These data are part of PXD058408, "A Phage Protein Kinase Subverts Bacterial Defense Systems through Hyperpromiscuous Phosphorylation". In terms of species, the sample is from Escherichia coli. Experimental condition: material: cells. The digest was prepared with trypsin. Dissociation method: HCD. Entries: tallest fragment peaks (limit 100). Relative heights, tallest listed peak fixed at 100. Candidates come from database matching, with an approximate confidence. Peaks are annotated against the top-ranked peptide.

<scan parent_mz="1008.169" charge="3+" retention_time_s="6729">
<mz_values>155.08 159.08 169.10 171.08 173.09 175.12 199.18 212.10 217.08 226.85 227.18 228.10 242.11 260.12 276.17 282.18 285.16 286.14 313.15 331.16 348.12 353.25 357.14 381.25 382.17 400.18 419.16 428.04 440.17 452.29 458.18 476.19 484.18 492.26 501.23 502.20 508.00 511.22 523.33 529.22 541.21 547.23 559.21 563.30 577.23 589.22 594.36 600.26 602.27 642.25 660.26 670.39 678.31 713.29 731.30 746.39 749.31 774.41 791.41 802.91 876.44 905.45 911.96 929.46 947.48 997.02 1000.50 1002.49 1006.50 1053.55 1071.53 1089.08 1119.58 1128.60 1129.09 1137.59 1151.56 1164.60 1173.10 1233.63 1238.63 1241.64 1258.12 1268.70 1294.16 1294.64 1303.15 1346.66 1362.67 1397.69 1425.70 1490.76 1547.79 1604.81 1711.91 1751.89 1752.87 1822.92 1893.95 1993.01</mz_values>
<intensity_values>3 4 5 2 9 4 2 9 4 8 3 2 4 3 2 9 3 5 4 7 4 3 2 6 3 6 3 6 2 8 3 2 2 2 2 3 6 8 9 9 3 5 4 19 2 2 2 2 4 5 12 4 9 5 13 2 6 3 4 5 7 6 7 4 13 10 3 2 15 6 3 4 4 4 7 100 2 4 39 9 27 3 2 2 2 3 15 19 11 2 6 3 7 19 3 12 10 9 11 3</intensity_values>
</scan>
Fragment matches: 1137.59 y22++ | 1173.10 b24++ | 1238.63 y24++ | 1604.81 y15 | 1346.66 y26++ | 563.30 y5 | 1303.15 y25++ | 1006.50 y9 | 947.48 y18++ | 731.30 b8-H2O | 660.26 b7-H2O | 1751.89 y16 | 1362.67 y12 | 1893.95 y18 | 997.02 y19++ | 529.22 b6-H2O | 212.10 b3-H2O | 173.09 b2 | 282.18 int(PAL) | 1822.92 y17 | 523.33 int(PALVAA) | 1233.63 y11 | 452.29 int(PALVA) | 1129.09 y22-NH3++ | 911.96 y17++ | 331.16 b4 | 1547.79 y14 | 876.44 y16++ | 749.31 b8 | 1053.55 y20++ | 400.18 b5-H2O | 905.45 y8 | 381.25 int(PALV) | 1425.70 y28++ | 169.10 int(AP) | 547.23 b6 | 802.91 y15++ | 175.12 y1 | 313.15 b4-H2O | 791.41 y7 | 1119.58 y10 | 348.12 int(SEM) | 1089.08 y21++ | 217.08 int(SE) | 159.08 int(TG) | 242.11 int(TGT-H2O) | 1128.60 y22-H2O++ | 155.08 b2-H2O | 1993.01 y19 | 1490.76 y13 | 1294.64 y25-NH3++ | 1000.50 b21-NH3++ | 419.16 int(SEMA) | 260.12 int(TGT) | 1002.49 p-NH3+++ | 492.26 y4 | 1294.16 y25-H2O++ | 276.17 y2
ID: ATGTSEMAPALVAAFGGKENITNLDACITR
How sure: 99%
PTMs: none; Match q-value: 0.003